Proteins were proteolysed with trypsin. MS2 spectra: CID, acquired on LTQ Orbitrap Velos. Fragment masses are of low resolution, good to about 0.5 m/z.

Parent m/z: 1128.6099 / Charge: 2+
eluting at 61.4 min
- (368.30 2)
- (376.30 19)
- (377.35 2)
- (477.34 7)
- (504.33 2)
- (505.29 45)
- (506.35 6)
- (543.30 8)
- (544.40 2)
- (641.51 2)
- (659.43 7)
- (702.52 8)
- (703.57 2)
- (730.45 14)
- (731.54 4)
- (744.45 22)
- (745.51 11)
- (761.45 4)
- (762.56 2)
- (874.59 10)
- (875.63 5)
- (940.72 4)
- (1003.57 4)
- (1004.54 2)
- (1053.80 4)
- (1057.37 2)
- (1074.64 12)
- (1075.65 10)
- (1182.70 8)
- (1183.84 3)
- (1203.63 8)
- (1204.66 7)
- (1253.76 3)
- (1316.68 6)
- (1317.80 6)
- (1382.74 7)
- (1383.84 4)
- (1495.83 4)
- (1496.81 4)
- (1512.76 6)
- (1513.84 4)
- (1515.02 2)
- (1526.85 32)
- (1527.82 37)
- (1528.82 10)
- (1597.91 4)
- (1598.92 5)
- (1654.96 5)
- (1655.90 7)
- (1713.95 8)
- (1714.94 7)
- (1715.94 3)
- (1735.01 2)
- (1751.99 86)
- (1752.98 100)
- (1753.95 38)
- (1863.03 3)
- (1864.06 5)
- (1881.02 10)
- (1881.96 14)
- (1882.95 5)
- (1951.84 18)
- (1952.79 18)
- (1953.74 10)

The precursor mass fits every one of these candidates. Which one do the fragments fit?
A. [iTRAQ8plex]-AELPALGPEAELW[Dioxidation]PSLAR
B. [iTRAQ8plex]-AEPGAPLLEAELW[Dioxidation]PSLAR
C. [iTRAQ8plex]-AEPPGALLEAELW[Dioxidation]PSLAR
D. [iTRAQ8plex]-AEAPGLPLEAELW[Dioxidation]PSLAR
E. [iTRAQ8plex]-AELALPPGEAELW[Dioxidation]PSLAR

B, [iTRAQ8plex]-AEPGAPLLEAELW[Dioxidation]PSLAR.

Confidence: 0.90
Ions assigned: b1 = 376.30, b1 isotope = 377.35, a2 = 477.34, b2 = 505.29, b2 isotope = 506.35, y5 = 543.30, y5 isotope = 544.40, b4-H2O = 641.51, b4 = 659.43, a5 = 702.52, b5 = 730.45, b5 isotope = 731.54, y6-NH3 = 744.45, y6-NH3 isotope = 745.51, y6 = 761.45, y6 isotope = 762.56, y7 = 874.59, y7 isotope = 875.63, b7 = 940.72, y8 = 1003.57, y8 isotope = 1004.54, b8 = 1053.80, y9 = 1074.64, y9 isotope = 1075.65, b9 = 1182.70, b9 isotope = 1183.84, y10 = 1203.63, y10 isotope = 1204.66, b10 = 1253.76, y11 = 1316.68, y11 isotope = 1317.80, b11 = 1382.74, b11 isotope = 1383.84, b12 = 1495.83, b12 isotope = 1496.81, y13 = 1526.85, y13 isotope = 1527.82, y14 = 1597.91, y15 = 1654.96, b13 = 1713.95, b13 isotope = 1714.94, y16-NH3 = 1735.01, y16 = 1751.99, y16 isotope = 1752.98, y17-H2O = 1863.03, y17-NH3 = 1864.06, y17 = 1881.02, y17 isotope = 1881.96